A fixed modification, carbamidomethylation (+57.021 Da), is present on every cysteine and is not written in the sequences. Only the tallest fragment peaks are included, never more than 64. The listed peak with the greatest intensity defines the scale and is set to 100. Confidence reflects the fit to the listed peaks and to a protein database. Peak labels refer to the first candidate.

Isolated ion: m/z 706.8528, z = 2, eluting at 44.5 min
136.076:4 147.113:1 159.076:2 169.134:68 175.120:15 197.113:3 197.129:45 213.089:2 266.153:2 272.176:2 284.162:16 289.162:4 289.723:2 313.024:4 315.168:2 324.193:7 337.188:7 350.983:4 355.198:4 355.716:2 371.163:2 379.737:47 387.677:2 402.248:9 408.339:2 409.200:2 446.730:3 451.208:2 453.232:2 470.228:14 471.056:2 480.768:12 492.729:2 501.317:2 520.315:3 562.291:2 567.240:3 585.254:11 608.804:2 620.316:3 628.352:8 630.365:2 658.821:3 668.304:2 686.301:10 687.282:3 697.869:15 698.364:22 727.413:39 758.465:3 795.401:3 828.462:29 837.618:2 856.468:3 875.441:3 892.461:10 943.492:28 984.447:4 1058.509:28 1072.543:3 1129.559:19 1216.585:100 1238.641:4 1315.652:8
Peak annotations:
y11: 1216.585
a2: 169.134
b2: 197.129
y6: 727.413
y7: 828.462
y8: 943.492
y9: 1058.509
y10: 1129.559
b3: 284.162
y1: 175.120
b5: 470.228
b6: 585.254
b7: 686.301
y3: 402.248
y12: 1315.652
b4-H2O: 337.188
y2: 289.162
b4: 355.198
b6-H2O: 567.240
y5: 630.365
b3-H2O: 266.153
y4: 501.317
int(SA): 159.076
Putative peptide: PVSADDTPEVLNR (0.90)
PTMs: none | Monoisotopic mass: 1411.6943 Da | Precursor mass error: -2.3 ppm | Explained intensity: 69% | Bond coverage: 12 of 12 | Species: Homo sapiens | Measured neutral mass: 1411.691 Da | Residues whose order the peaks leave open: none

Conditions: The sample under study is from Homo sapiens. Method used for fragmentation: HCD.